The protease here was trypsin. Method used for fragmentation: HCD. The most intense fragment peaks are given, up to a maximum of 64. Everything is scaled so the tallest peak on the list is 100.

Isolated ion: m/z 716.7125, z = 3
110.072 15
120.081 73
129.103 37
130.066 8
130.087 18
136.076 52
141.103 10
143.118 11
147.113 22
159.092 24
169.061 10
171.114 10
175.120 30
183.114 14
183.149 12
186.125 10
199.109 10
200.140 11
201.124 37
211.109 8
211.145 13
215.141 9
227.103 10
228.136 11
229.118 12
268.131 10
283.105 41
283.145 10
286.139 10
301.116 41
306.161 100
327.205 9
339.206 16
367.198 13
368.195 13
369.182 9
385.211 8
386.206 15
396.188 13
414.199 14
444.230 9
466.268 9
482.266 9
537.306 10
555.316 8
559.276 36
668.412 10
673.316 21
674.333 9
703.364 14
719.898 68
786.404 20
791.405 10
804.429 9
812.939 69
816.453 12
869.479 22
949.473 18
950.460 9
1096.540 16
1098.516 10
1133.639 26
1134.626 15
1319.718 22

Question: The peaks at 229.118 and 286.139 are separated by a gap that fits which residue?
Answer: A residue mass of 57.021, that of glycine (G), matches the observed gap of 57.021.

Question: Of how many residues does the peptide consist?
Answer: The peptide is 20 residues long.

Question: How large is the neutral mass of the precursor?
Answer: With 1.00728 as the proton mass, (m/z − 1.00728) × 3 = 2147.116 Da.

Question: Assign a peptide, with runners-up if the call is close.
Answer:
#1 EVGVVAIPTSVFYLNPEEGK	99%

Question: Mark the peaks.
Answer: 147.113 -> y1, 559.276 -> y5, 673.316 -> y6, 786.404 -> y7, 949.473 -> y8, 1096.540 -> y9, 229.118 -> b2, 286.139 -> b3, 385.211 -> b4, 555.316 -> b6, 129.103 -> y1-H2O, 130.087 -> y1-NH3, 186.125 -> y2-H2O, 211.109 -> b2-H2O, 268.131 -> b3-H2O, 367.198 -> b4-H2O, 466.268 -> b5-H2O, 537.306 -> b6-H2O, 201.124 -> a2, 327.205 -> internal GVVA, 120.081 -> imm F, 136.076 -> imm Y

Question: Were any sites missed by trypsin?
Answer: Zero missed sites.